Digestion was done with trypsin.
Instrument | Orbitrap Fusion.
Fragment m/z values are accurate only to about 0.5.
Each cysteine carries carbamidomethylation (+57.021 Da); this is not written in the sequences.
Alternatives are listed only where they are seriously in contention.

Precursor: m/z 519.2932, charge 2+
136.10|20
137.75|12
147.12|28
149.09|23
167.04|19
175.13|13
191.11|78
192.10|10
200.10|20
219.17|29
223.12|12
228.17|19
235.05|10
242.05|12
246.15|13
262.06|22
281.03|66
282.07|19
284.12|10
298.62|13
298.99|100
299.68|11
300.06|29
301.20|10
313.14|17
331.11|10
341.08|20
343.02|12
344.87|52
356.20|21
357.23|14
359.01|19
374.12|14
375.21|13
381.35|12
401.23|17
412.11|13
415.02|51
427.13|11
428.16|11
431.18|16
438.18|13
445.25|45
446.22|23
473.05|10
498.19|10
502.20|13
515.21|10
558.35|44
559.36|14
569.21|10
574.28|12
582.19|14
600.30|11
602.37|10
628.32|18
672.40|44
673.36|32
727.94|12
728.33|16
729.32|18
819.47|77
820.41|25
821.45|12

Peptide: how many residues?
9 residues long.

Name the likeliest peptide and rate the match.
AFFNLAQVK 99%

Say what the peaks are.
y1: 147.12
a2: 191.11
b2: 219.17
y4(2+): 223.12
y2-H2O: 228.17
y2: 246.15
y3-H2O: 356.20
y3: 374.12
y4: 445.25
y5: 558.35
y5 M+1: 559.36
y6: 672.40
y7: 819.47
y7 M+1: 820.41

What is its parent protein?
PAP fibrillin (Tery_3872, Q10XW4), residues 102 to 110.